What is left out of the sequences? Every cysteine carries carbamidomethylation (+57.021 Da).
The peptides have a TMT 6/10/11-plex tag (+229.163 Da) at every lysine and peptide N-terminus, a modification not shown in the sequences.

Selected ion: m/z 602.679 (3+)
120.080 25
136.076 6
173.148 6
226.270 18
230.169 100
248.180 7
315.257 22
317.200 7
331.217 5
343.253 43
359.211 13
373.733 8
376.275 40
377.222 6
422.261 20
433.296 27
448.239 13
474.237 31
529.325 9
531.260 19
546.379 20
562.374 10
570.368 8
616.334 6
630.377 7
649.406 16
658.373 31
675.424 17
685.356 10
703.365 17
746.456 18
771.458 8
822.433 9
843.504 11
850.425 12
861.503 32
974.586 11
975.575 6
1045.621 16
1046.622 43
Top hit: SMPASFLPPSSVK (prob. 99%)
Modifications: only the fixed ones | Molecular formula: C77[13C]8H138N16[15N]2O22S | Calculated mass: 1805.0163 Da | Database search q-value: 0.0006 | Protein: Squalene monooxygenase (SQLE, Q14534) | Protein positions: 387-399 | Species: Homo sapiens | Neutral mass: 1805.015 Da
Annotated peaks:
120.080,imm. F
230.169,tag ion
317.200,b1
373.733,y5^2+
376.275,y1
422.261,y6^2+
448.239,b2
562.374,y3
616.334,b4
649.406,y4
685.356,b5-18
703.365,b5
746.456,y5
822.433,a6
843.504,y6
850.425,b6

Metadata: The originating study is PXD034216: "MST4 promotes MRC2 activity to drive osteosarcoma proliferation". The sample derives from Homo sapiens. Sample conditions: strain: SaOS-2; material: osteosarcoma cells; tmt mix: MST4 overexpression and empty vector control, three replicates each. The peptides result from digestion with trypsin. Instrument and fragmentation method: Orbitrap Fusion, HCD.